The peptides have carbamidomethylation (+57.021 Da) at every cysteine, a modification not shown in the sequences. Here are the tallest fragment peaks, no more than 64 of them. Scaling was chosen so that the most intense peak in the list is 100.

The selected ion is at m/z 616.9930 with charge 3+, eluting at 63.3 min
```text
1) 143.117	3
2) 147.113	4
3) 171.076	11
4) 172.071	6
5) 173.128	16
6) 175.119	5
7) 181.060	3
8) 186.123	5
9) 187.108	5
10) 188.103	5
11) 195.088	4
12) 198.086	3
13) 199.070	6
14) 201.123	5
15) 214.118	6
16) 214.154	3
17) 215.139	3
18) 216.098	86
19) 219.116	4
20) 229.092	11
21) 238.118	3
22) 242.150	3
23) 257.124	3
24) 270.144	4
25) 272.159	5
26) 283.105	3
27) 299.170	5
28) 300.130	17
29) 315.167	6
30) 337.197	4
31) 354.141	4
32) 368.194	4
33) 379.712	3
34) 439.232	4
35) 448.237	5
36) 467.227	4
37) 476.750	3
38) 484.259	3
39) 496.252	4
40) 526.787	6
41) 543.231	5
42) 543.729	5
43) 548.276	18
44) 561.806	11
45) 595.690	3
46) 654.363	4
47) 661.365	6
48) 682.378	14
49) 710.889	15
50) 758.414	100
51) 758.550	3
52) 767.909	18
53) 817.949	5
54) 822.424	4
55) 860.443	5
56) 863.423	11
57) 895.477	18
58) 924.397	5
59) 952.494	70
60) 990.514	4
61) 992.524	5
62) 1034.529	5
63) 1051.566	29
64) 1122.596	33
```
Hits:
  TNVNGGAIAVGHPLGASGTR, very high, 99%
Modified residues: none; Formula: C77H129N27O26; Precursor error: -1.6 ppm; Bonds covered: 12 of 19
Assignments: y1 175.119 | y6 548.276 | y7 661.365 | y8 758.414 | y8(2+) 379.712 | y9 895.477 | y9(2+) 448.237 | y10 952.494 | y10(2+) 476.750 | y11 1051.566 | y12 1122.596 | y12(2+) 561.806 | y15(2+) 682.378 | y16(2+) 710.889 | y17(2+) 767.909 | b2 216.098 | b3 315.167 | y9-H2O(2+) 439.232 | y11-NH3 1034.529 | b2-H2O 198.086 | b2-NH3 199.070 | a2 188.103 | int NG 172.071 | int NV-CO 186.123 | int GH 195.088 | int NV 214.118 | int NGG 229.092 | int GAI 242.150 | int GGAI 299.170 | int NGGA 300.130

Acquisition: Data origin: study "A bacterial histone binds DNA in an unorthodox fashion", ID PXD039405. Experimental condition: organism: Bdellovibrio bacteriovorus; material: cells; extract: whole cell extract; method: Q Exactive, HCD, 120 min gradient. The digestion used trypsin. The experiment used HCD for fragmentation.